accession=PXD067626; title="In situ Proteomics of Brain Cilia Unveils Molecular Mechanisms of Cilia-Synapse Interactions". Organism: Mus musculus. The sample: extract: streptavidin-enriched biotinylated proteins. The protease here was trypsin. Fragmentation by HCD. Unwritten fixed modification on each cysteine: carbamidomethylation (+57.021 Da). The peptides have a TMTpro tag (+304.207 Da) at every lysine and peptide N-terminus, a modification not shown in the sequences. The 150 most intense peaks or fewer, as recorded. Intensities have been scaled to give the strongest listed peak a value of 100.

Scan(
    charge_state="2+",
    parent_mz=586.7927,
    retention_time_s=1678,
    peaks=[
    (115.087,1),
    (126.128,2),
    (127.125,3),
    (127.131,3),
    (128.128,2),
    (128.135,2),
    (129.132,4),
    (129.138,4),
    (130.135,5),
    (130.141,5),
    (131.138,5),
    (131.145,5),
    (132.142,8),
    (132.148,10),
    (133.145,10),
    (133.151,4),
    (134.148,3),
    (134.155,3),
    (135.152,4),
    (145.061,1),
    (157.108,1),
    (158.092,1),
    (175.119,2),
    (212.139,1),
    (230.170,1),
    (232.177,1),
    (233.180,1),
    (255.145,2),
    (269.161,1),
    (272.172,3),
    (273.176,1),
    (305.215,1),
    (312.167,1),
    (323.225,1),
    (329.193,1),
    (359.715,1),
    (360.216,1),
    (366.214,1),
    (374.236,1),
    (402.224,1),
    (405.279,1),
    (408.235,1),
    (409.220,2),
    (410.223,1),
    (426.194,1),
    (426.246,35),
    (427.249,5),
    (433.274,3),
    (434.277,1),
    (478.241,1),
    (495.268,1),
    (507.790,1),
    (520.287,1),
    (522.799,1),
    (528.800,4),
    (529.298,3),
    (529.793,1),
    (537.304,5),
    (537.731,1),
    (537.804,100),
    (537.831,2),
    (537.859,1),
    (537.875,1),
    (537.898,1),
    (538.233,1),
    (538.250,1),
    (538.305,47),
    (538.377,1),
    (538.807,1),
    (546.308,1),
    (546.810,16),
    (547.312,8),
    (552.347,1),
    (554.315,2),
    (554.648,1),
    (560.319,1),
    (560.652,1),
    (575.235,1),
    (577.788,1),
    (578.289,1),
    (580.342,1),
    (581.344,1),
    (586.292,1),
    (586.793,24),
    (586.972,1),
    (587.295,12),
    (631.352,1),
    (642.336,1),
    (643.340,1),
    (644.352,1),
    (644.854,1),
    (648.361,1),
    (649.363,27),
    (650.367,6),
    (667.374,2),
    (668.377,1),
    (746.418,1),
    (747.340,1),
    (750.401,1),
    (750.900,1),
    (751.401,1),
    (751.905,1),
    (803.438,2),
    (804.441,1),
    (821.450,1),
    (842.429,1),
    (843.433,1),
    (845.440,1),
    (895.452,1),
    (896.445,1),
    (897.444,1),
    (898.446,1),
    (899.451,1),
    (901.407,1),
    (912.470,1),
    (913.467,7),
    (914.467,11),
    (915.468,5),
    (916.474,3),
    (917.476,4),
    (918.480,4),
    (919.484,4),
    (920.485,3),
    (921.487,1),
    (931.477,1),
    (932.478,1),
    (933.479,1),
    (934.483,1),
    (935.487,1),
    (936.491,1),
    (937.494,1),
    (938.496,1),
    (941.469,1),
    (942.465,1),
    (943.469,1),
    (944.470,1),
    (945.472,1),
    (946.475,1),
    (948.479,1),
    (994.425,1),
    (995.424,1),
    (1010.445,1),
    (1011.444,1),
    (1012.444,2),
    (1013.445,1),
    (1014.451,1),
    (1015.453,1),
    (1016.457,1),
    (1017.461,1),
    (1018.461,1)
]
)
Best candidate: QFS(ph)PGPR, 0.99
Mods: phosphorylation on S3
Formula: C43[13C]7H79N12[15N]2O16P
Calculated monoisotopic mass: 1171.5712 Da
Matched intensity: 64%
From protein: Neurobeachin (Nbea, Q9EPN1)
Location: 1309-1315
Organism: Mus musculus
Stretches of unproven order: none
Peak annotations: precursor-H3PO4^2 at 537.80; y4 at 426.25; b3-H3PO4 at 649.36; precursor^2 at 586.79; precursor^2 M+1 at 587.30; tag reporter at 133.15; tag reporter at 132.15; tag reporter at 132.14; b3-H3PO4 M+1 at 650.37; y4 M+1 at 427.25; tag reporter at 131.14; tag reporter at 130.14; tag reporter at 131.15; tag reporter at 130.14; tag reporter at 129.13; tag reporter at 133.15; tag reporter at 129.14; tag reporter at 135.15; tag reporter at 134.16; tag reporter at 134.15; tag reporter at 127.13; b1 at 433.27; y2 at 272.17; tag reporter at 127.13; b5-H3PO4 at 803.44; tag reporter at 126.13; tag reporter at 128.14; y2-NH3 at 255.15; tag reporter at 128.13; y4-NH3 at 409.22; y1 at 175.12; b2 at 580.34; precursor-H2O^2 at 577.79; y6-H3PO4 at 642.34; b5-H3PO4 M+1 at 804.44; b5 at 901.41; precursor-H2O^2 M+1 at 578.29; a1 at 405.28; y3-NH3 at 312.17; intact tag at 305.22; b4-H3PO4 at 746.42; a2 at 552.35; y3 at 329.19; y5-H3PO4 at 495.27; y1-NH3 at 158.09; y4-H2O at 408.24; b1 M+1 at 434.28; y5-H2O at 575.24; y1-H2O at 157.11; y6-H3PO4 M+1 at 643.34; y4-NH3 M+1 at 410.22; b3 at 747.34; b2 M+1 at 581.34; y2 M+1 at 273.18